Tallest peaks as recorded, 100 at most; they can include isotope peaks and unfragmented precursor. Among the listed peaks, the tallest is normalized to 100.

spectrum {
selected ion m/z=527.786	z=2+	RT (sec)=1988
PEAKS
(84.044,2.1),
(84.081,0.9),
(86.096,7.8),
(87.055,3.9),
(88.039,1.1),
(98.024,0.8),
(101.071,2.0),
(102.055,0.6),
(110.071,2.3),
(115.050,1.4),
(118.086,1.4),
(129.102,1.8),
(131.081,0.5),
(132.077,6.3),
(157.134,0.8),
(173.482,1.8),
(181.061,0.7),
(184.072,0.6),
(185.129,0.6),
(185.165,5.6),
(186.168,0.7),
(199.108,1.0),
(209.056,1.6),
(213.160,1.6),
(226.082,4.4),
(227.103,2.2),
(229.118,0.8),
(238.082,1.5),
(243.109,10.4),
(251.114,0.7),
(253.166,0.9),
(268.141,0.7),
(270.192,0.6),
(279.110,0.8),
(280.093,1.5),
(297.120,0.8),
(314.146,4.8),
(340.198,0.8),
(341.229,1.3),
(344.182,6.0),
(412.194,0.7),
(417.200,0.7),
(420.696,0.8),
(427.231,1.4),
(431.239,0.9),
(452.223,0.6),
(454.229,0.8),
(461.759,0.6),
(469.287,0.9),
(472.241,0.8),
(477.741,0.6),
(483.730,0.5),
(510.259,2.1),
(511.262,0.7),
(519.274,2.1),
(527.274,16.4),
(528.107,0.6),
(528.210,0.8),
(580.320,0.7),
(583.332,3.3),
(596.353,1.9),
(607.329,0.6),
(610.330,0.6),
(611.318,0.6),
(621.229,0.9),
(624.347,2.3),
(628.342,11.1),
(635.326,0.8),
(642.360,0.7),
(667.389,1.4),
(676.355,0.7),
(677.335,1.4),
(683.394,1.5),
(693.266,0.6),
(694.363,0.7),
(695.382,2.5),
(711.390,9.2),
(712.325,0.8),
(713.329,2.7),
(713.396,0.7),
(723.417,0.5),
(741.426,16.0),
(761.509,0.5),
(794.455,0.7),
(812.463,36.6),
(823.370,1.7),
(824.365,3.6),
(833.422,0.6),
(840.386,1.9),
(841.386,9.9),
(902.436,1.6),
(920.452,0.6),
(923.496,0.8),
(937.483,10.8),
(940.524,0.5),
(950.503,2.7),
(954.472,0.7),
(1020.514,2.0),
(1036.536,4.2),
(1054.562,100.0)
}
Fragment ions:
118.09: y1 +V
344.18: y3 +PE
472.24: y4 +Q
628.34: y5 +R
741.43: y6 +I
812.46: y7 +A
940.52: y8 +Q
243.11: b2 +NQ
314.15: b3 +A
427.23: b4 +I
583.33: b5 +R
711.39: b6 +Q
937.48: b8 +PE
229.12: y2-H2O
454.23: y4-H2O
610.33: y5-H2O
611.32: y5-NH3
723.42: y6-H2O
794.46: y7-H2O
923.50: y8-NH3
461.76: y8-H2O(2+)
226.08: b2-NH3
297.12: b3-NH3
694.36: b6-NH3
920.45: b8-NH3
87.06: a1
683.39: a6
519.27: parent-NH3(2+)
1054.56: parent
157.13: internal AI-CO
185.13: internal AI
199.11: internal PE-CO
227.10: internal PE
270.19: internal IR
341.23: internal AIR
469.29: internal QAIR
511.26: internal RQPE
84.04: imm E-H2O
86.10: imm L/I
101.07: imm Q
102.06: imm E
Possible peptides: {"NQAIRQPEV": "99%"}
Modifications: none
Elemental formula: C44H75N15O15
Monoisotopic mass: 1053.5567 Da
Matched intensity: 70%
Backbone bonds with an ion: 7 of 8
Protein: Coiled-coil domain-containing protein 137 (CCDC137, Q6PK04)
Taxon: Homo sapiens
Neutral mass: 1053.557 Da

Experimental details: Source organism: Homo sapiens. Experimental condition: run type: fraction series; strain: SK-N-MC expressing HLA-A*02:01; material: cells; health: Ewing sarcoma; treatment: untreated; extract: HLA class I peptides (bb7.2 immunoprecipitation); fraction: 2. Take into account that no protease digestion was applied to these peptides. Spectra from Orbitrap Fusion.